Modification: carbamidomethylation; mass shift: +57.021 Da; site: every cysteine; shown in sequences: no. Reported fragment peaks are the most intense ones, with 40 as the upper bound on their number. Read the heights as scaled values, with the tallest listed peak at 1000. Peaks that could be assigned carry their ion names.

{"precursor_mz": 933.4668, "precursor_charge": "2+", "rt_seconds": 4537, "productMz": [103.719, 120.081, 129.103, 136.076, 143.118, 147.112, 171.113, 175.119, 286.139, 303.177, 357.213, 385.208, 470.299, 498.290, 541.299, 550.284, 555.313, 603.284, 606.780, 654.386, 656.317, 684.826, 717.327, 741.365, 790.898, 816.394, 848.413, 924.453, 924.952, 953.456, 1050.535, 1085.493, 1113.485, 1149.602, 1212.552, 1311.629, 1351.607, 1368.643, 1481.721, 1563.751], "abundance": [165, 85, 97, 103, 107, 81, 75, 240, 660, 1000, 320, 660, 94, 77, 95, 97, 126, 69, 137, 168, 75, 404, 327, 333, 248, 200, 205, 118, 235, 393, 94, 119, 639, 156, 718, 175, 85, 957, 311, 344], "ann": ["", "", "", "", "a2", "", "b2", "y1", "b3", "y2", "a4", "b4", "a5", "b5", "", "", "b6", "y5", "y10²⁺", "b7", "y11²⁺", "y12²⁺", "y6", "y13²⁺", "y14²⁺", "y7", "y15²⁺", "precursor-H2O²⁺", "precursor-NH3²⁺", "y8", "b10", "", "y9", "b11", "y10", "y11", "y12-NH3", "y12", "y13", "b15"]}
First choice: GIDVIGVVCHVNNADQR - 99%
Mods: only the fixed ones; Monoisotopic mass: 1864.9214 Da; Intensity explained: 92%; Neutral mass: 1864.919 Da; Order not fixed by the main ion series: G1-I2, N13-D15

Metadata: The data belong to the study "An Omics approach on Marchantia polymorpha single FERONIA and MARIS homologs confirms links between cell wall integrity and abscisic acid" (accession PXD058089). Sample origin: Marchantia polymorpha. Recorded for this sample: run type: fraction series; material: thallus with rhizoids; pooled conditions: Tak-1, Tak-2, Mpfer-1, Mpmri-1; extract: strong cation exchange fractionation; fraction: SCX fraction 8. For digestion, trypsin was used. The instrument in this experiment was Q Exactive Plus; ions were fragmented by HCD.